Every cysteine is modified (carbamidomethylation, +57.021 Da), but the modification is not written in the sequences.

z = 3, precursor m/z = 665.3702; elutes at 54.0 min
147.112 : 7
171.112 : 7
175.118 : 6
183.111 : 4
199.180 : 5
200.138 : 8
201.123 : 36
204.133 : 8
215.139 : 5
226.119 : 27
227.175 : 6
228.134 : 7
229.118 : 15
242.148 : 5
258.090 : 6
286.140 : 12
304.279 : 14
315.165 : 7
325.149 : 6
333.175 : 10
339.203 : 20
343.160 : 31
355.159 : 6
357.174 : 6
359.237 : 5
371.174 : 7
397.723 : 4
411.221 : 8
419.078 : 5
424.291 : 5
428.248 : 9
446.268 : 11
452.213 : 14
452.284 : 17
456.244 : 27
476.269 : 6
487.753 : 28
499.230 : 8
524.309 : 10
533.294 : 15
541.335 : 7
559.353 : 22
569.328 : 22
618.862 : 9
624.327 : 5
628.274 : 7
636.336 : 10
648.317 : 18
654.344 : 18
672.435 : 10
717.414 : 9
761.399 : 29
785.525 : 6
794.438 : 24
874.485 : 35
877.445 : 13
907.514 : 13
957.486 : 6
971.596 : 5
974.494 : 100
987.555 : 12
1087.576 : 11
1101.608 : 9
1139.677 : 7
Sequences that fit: {"LGDAVLPQLLPCLQESLK": "99%"}
Modified residues: only the fixed ones
Elemental formula: C89H152N22O27S
Error: -1.5 ppm
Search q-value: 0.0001
Source protein: Putative GCN1 (TGGT1_231480, S7WJ42)
Protein's organism: Toxoplasma gondii
Observed mass: 1993.089 Da
Order not shown by the fragments: L1-G2, P7-Q8, L13-Q14, E15-L17
Ions assigned: y8 (974.494), internal GDAV (343.160), y8++ (487.753), b5 (456.244), b8 (794.438), b6 (569.328), internal LPQ (339.203), internal LPQL (452.284), y7 (877.445), b9 (907.514), b3 (286.140), y9 (1087.576), a5 (428.248), y6 (717.414), internal PCLQ (499.230), internal PCLQE (628.274), internal LPC (371.174), a6 (541.335), b2 (171.112), y1 (147.112), b4 (357.174), y4 (476.269)

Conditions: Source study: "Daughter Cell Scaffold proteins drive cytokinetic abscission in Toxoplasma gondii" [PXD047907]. Species: Toxoplasma gondii GT1. Recorded for this sample: material: tachyzoites. Proteolysis was carried out with trypsin. These spectra were measured on Q Exactive.